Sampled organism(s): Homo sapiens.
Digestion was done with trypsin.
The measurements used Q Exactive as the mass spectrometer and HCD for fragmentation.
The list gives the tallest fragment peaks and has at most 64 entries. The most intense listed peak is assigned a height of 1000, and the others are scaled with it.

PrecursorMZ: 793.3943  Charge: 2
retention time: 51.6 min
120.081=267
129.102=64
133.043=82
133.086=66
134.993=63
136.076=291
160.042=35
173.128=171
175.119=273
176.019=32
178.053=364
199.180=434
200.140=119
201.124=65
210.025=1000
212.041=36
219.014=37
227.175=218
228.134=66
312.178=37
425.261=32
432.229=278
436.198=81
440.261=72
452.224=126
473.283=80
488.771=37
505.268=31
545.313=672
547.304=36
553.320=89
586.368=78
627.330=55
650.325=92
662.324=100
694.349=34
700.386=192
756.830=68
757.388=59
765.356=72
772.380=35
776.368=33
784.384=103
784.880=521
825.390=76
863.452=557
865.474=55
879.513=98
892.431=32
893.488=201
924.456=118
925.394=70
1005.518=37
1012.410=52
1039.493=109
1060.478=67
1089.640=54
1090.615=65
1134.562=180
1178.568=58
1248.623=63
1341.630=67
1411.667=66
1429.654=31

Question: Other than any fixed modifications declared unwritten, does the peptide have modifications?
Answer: No.

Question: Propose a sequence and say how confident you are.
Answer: NLYRDVMLENYR
ID confidence: 0.99

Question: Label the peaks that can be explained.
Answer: 136.08 immonium Y; 175.12 y1; 200.14 a2; 228.13 b2; 452.22 y3; 547.30 b4; 662.32 b5; 694.35 y5; 784.38 parent-18^2; 784.88 parent-17^2; 825.39 y6; 892.43 b7; 924.46 y7; 1005.52 b8; 1039.49 y8; 1134.56 b9; 1178.57 y9-17; 1341.63 y10-17; 1411.67 b11

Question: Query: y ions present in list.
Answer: y1, y3, y5, y6, y7 and y8.

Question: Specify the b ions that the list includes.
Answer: b2, b4, b5, b7, b8, b9 and b11.

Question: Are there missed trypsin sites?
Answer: 1 altogether: after R4.